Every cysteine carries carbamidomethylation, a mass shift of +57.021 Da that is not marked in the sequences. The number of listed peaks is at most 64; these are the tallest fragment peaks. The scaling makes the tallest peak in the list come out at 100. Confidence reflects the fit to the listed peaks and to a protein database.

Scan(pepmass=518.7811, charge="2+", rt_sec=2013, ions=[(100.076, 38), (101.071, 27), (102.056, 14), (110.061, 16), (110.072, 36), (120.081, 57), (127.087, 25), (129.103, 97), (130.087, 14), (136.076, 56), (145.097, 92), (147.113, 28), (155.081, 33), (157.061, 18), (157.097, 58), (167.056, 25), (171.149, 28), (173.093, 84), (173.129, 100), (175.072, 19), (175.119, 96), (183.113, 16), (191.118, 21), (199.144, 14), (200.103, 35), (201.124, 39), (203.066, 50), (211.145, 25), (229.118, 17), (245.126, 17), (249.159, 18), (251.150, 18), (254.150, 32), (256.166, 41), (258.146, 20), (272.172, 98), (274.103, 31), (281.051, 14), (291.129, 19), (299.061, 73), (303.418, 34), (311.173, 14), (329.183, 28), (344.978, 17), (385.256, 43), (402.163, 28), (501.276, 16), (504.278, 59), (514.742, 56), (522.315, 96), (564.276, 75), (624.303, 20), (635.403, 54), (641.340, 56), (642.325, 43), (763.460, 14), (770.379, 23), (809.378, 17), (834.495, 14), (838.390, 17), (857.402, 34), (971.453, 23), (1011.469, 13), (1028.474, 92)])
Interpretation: SDAQIHIPR (confidence 99%)
Monoisotopic mass: 1035.5461 Da; Mass error: +1.5 ppm; Share of listed intensity explained: 25%; Bonds covered: 7 of 8; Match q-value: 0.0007; Source protein: Alpha-1-antitrypsin 1-4 (Serpina1d, Q00897); Species: Mus musculus; Stretches of unproven order: S1-D2
Fragment ions:
y2 272.172
y4 522.315
y1 175.119
y5 635.403
b2 203.066
y3 385.256
H immonium 110.072
b3 274.103
b4 402.163
Q immonium 101.071
a2 175.072
y6 763.460
y7 834.495

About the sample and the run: The study's record names Homo sapiens and Mus musculus. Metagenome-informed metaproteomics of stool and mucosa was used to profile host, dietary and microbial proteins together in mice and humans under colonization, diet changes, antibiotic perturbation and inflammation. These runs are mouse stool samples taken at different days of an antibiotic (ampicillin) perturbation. Enzymatic digestion was performed using trypsin. The experiment used HCD for fragmentation.